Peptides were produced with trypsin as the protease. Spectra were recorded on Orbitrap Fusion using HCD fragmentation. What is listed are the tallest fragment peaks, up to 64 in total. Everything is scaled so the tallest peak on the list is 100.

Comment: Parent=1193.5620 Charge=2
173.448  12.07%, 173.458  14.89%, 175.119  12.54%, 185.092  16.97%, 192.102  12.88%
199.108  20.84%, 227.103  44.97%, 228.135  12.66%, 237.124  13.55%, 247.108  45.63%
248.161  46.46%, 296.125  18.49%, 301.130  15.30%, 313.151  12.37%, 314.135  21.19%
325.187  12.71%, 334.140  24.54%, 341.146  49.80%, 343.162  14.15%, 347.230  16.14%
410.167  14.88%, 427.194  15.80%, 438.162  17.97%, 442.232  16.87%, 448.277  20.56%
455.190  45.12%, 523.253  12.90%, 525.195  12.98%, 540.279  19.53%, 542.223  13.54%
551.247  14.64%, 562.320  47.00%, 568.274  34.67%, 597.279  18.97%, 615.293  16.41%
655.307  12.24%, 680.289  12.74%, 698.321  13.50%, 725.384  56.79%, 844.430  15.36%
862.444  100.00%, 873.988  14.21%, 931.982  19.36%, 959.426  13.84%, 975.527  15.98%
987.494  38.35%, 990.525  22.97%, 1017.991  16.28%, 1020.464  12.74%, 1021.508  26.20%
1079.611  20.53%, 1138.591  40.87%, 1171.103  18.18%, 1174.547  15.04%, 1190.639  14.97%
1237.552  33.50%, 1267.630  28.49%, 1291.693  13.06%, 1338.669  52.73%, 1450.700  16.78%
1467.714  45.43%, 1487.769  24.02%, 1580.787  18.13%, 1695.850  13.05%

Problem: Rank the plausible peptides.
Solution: {"YTSPENNLEAEYIHYNTVTK": "secure"}

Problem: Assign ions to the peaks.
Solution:
185.092: int SP
199.108: int PE-CO
227.103: int PE
228.135: int NL
237.124: a2
247.108: b2-H2O
248.161: y2
296.125: int SPE-H2O
301.130: int HY
314.135: int SPE
334.140: b3-H2O
341.146: int PEN
347.230: y3
448.277: y4
455.190: int PENN
562.320: y5
568.274: int PENNL
725.384: y6
844.430: y7-H2O
862.444: y7
975.527: y8
1017.991: y17 2+
1020.464: b17 2+
1138.591: y9
1267.630: y10
1338.669: y11
1450.700: y12-NH3
1467.714: y12
1580.787: y13

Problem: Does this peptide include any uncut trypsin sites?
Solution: The peptide contains none.

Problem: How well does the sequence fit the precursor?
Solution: Calculation gives m/z 1193.5635, hence an error of -1.3 ppm.

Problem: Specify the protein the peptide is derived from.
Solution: Organic solvent tolerance-like N-terminal domain-containing protein (HMPREF0397_0632, D5RBP7), residues 363 to 382.